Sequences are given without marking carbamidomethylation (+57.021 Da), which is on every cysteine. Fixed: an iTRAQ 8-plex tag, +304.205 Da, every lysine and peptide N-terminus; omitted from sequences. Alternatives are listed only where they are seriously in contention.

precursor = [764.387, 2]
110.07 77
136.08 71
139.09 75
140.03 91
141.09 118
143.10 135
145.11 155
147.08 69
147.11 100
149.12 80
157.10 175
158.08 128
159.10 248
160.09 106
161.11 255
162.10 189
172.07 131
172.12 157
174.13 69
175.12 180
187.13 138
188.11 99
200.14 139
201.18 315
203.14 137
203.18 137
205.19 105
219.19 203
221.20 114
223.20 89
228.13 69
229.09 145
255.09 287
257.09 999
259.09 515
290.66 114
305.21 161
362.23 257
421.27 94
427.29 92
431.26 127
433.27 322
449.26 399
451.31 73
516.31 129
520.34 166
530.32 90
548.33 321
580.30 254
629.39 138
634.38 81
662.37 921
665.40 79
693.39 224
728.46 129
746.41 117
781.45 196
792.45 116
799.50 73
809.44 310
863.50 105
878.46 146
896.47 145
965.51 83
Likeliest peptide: GSVNFSSNGGNLA, probability 0.99
Modified residues: only the fixed ones | Explained intensity: 32% | Taxon: Phaeodactylum tricornutum | Measured neutral mass: 1526.759 Da
Peak annotations:
110.07 77 n/a
136.08 71 n/a
139.09 75 n/a
140.03 91 n/a
141.09 118 n/a
143.10 135 n/a
145.11 155 n/a
147.08 69 n/a
147.11 100 n/a
149.12 80 n/a
157.10 175 n/a
158.08 128 n/a
159.10 248 n/a
160.09 106 n/a
161.11 255 n/a
162.10 189 n/a
172.07 131 n/a
172.12 157 n/a
174.13 69 n/a
175.12 180 n/a
187.13 138 n/a
188.11 99 n/a
200.14 139 n/a
201.18 315 n/a
203.14 137 y2
203.18 137 n/a
205.19 105 n/a
219.19 203 n/a
221.20 114 n/a
223.20 89 n/a
228.13 69 n/a
229.09 145 int(NGG)
255.09 287 n/a
257.09 999 n/a
259.09 515 n/a
290.66 114 n/a
305.21 161 tag ion
362.23 257 b1
421.27 94 a2
427.29 92 n/a
431.26 127 b2-H2O
433.27 322 n/a
449.26 399 b2
451.31 73 n/a
516.31 129 n/a
520.34 166 a3
530.32 90 b3-H2O
548.33 321 b3
580.30 254 n/a
629.39 138 n/a
634.38 81 a4
662.37 921 b4
665.40 79 n/a
693.39 224 n/a
728.46 129 n/a
746.41 117 n/a
781.45 196 a5
792.45 116 n/a
799.50 73 n/a
809.44 310 b5
863.50 105 n/a
878.46 146 b6-H2O
896.47 145 b6
965.51 83 n/a

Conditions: Origin (species): Phaeodactylum tricornutum. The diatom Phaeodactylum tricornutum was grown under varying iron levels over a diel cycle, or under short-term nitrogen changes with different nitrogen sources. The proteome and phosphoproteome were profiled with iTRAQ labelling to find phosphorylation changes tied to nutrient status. Experimental condition: material: cells. Enzymatic digestion was performed using trypsin. Acquisition was done on LTQ Orbitrap Velos.